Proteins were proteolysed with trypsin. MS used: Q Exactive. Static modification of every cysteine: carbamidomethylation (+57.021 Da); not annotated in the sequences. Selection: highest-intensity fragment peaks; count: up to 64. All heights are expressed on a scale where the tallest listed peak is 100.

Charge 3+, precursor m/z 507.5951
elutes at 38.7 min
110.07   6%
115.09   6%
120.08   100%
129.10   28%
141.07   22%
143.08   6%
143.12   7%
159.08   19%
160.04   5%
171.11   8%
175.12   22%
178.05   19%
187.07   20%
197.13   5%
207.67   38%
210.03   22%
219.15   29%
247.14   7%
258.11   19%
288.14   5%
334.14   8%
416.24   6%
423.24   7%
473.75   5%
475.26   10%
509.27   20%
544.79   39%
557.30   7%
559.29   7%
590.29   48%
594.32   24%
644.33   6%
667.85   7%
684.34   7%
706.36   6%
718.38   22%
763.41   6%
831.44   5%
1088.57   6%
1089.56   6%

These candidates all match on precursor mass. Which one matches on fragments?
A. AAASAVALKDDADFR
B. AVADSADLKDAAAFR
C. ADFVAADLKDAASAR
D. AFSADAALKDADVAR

Option C, ADFVAADLKDAASAR. Matched b and y ions: 2 for A, 2 for B, 13 for C and 1 for D.

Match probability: 99%
Ion assignments: {"y1": 175.12, "y5": 475.26, "y6": 590.29, "y7": 718.38, "y8^2+": 416.24, "y9^2+": 473.75, "y10^2+": 509.27, "y11": 1088.57, "y11^2+": 544.79, "y12^2+": 594.32, "y13^2+": 667.85, "b2": 187.07, "b3": 334.14, "a2": 159.08, "int. AA-CO": 115.09, "int. AA": 143.08, "int. VA-CO": 143.12, "int. VA": 171.11, "int. FV-CO": 219.15, "int. FV": 247.14, "int. AAD": 258.11, "imm(F)": 120.08}